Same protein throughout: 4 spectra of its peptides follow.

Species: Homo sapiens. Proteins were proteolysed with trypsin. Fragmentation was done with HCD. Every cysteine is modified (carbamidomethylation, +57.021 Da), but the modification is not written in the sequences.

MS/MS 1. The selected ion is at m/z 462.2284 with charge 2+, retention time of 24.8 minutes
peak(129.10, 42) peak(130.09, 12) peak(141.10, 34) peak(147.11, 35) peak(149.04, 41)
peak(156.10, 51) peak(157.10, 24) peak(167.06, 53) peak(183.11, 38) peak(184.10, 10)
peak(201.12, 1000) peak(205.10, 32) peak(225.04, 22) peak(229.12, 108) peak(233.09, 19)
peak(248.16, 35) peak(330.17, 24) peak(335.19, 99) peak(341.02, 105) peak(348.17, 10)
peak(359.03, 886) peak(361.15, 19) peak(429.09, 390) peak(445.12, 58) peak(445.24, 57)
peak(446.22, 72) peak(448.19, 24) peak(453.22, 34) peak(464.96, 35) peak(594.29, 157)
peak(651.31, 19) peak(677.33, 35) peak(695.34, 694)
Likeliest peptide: DITMQSTK (firm, 99%)
Fragment ions: 201.12 = a2, 695.34 = y6, 594.29 = y5, 229.12 = b2, 335.19 = y3, 446.22 = y4-NH3, 445.24 = y4-H2O, 129.10 = y1-H2O, 677.33 = y6-H2O, 147.11 = y1, 248.16 = y2, 453.22 = p-H2O 2+, 205.10 = internal TM-CO, 330.17 = b3, 448.19 = internal TMQS, 233.09 = internal TM, 361.15 = internal TMQ, 130.09 = y1-NH3, 348.17 = y6 2+

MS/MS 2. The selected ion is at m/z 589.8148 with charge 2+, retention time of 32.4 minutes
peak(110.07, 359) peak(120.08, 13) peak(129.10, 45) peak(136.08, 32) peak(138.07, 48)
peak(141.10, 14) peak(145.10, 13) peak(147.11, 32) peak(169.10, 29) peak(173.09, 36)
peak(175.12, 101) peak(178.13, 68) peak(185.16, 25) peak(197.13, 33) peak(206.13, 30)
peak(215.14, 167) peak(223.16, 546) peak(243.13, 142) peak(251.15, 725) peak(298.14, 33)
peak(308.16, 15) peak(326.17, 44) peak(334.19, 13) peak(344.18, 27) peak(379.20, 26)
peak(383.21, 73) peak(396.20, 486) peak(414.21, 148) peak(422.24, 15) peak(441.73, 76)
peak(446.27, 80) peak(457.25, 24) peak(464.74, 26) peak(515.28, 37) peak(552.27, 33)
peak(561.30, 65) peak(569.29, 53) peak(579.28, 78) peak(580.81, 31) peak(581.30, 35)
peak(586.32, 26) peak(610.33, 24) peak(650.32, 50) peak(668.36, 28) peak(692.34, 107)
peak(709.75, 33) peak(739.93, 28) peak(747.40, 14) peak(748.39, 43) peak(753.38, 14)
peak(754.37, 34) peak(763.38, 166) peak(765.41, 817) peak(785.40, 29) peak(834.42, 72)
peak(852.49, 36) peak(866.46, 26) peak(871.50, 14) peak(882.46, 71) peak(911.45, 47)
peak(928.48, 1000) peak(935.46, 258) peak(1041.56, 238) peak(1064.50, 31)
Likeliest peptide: HLYPVHWAR (firm, 99%)
Fragment ions: 928.48 = y7, 765.41 = y6, 251.15 = b2, 223.16 = a2, 396.20 = b3-H2O, 110.07 = imm. H, 1041.56 = y8, 414.21 = b3, 175.12 = y1, 383.21 = y6 2+, 569.29 = y4, 911.45 = y7-NH3, 326.17 = y5-NH3 2+, 748.39 = y6-NH3, 581.30 = p-NH3 2+, 197.13 = internal PV, 552.27 = y4-NH3, 136.08 = imm. Y, 580.81 = p-H2O 2+, 668.36 = y5, 464.74 = y7 2+, 610.33 = b5, 334.19 = internal PVH

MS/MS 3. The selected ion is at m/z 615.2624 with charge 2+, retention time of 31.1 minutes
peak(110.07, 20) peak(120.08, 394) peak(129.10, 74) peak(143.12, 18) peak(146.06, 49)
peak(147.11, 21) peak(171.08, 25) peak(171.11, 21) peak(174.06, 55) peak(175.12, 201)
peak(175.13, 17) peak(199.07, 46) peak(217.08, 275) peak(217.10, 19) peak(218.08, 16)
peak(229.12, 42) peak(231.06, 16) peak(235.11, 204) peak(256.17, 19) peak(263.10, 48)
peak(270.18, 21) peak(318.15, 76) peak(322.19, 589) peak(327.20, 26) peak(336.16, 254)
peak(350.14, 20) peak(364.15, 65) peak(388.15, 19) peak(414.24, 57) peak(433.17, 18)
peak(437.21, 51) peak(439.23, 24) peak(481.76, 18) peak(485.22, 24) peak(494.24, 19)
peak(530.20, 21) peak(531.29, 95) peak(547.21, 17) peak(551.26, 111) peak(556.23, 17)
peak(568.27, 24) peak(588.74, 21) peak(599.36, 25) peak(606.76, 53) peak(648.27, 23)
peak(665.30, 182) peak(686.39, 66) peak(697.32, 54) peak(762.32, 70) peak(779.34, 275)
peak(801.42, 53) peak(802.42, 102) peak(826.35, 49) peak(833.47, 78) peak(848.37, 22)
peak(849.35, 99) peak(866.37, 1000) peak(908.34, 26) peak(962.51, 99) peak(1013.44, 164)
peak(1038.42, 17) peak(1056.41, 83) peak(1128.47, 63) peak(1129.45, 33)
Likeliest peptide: TN[Deamidated]FSNNNDFR (firm, 99%)
Fragment ions: 866.37 = y7, 322.19 = y2, 120.08 = imm. F, 217.08 = b2, 779.34 = y6, 336.16 = a3, 235.11 = internal FS, 175.12 = y1, 665.30 = y5, 1013.44 = y8, 551.26 = y4, 849.35 = y7-NH3, 762.32 = y6-NH3, 364.15 = b3, 1128.47 = y9, 437.21 = y3, 263.10 = internal N[Deamidated]F, 199.07 = b2-H2O, 908.34 = b8, 648.27 = y5-NH3, 848.37 = y7-H2O, 350.14 = internal N[Deamidated]FS, 433.17 = b4-H2O, 547.21 = b5-H2O

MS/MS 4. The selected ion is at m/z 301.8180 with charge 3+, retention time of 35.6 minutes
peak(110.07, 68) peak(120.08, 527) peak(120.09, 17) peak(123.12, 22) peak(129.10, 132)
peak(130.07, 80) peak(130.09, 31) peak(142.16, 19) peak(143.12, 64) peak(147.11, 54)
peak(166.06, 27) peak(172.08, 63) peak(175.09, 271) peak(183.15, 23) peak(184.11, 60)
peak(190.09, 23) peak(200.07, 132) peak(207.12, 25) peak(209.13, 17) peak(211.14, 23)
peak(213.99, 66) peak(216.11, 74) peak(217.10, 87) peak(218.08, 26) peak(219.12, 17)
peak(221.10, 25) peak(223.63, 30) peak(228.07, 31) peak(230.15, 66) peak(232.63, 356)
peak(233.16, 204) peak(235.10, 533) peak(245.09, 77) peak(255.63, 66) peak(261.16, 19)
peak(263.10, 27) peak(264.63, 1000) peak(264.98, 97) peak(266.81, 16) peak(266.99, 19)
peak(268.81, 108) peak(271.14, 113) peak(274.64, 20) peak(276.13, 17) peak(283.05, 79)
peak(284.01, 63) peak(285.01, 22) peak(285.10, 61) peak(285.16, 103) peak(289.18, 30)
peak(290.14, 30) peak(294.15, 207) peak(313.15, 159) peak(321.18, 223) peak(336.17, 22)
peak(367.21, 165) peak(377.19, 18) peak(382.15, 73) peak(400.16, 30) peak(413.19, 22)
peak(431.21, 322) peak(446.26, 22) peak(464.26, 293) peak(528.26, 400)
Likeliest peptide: DFLPHM[Oxidation]K (firm, 99%)
Fragment ions: 264.63 = y4 2+, 235.10 = a2, 120.08 = imm. F, 528.26 = y4, 232.63 = y4-CH4SO 2+, 431.21 = y3, 464.26 = y4-CH4SO, 321.18 = y5 2+, 294.15 = y2, 233.16 = internal FL-CO, 367.21 = y3-CH4SO, 129.10 = y1-H2O, 245.09 = b2-H2O, 216.11 = y3 2+, 382.15 = internal PHM[Oxidation], 110.07 = imm. H, 230.15 = y2-CH4SO, 285.10 = internal HM[Oxidation], 184.11 = y3-CH4SO 2+, 147.11 = y1, 130.09 = y1-NH3, 289.18 = y5-CH4SO 2+, 263.10 = b2, 211.14 = internal LP, 183.15 = internal LP-CO, 261.16 = internal FL, 276.13 = y2-H2O

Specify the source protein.
F-box/LRR-repeat protein 5 (FBXL5, Q9UKA1).

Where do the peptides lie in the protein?
TNFSNNNDFR (32-41), DFLPHMK (122-128), HLYPVHWAR (247-255), DITMQSTK (435-442).

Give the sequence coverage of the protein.
Of 691 residues, they cover 34 (5%).